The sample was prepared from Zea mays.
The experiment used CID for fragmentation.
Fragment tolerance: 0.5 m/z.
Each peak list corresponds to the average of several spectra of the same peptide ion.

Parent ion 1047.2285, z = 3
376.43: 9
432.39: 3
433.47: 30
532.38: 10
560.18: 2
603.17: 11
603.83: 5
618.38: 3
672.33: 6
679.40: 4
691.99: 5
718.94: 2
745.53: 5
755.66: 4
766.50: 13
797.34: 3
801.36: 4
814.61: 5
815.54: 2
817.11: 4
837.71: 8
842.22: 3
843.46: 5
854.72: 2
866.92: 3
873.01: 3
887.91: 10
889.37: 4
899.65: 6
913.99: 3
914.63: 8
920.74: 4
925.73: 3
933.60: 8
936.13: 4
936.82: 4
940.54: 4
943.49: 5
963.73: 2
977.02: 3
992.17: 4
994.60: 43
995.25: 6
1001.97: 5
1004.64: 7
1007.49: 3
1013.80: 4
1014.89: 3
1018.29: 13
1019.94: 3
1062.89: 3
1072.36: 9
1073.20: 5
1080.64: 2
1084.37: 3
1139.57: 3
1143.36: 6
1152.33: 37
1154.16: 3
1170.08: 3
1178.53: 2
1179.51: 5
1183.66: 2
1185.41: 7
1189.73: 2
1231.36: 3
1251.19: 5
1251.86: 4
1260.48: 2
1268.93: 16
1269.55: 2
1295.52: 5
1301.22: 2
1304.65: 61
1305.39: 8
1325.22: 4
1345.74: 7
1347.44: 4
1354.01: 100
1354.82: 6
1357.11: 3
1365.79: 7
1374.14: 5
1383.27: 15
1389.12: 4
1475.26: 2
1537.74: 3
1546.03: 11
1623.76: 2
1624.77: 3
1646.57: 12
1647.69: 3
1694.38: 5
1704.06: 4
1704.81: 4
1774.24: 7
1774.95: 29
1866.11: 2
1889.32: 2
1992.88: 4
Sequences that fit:
* [TMT6plex]-ISSVNAISALC[Carbamidomethyl]EATGANVSEVAYAVGK[TMT6plex] (very high)
Modifications: a TMT 6/10/11-plex tag on the N-terminus, carbamidomethylation on C11 and a TMT 6/10/11-plex tag on K27
Chemical formula: C130[13C]8H229N33[15N]2O45S
Theoretical neutral mass: 3138.6637 Da
Explained intensity: 57%
Bonds covered: 15 of 26
Order not fixed by the main ion series: I1-A6, S8-A9, L10-C11, E12-A13, T14-G15, S19-V21
Peak identities: {"376.43": "y(1)", "433.47": "y(2)", "532.38": "y(3)", "603.17": "y(4)", "766.50": "y(5)", "837.71": "y(6)", "1251.86": "y(10)", "1365.79": "y(11)", "801.36": "b(6)", "914.63": "b(7)", "1072.36": "b(9)", "1345.74": "b(11)", "1546.03": "b(13)", "1704.06": "b(15)", "1774.95": "b(16)", "887.91": "b(16)^2", "994.60": "b(18)^2", "1152.33": "b(21)^2", "1268.93": "b(23)^2", "1304.65": "b(24)^2", "1354.01": "b(25)^2", "1073.20": "b(9) 13C"}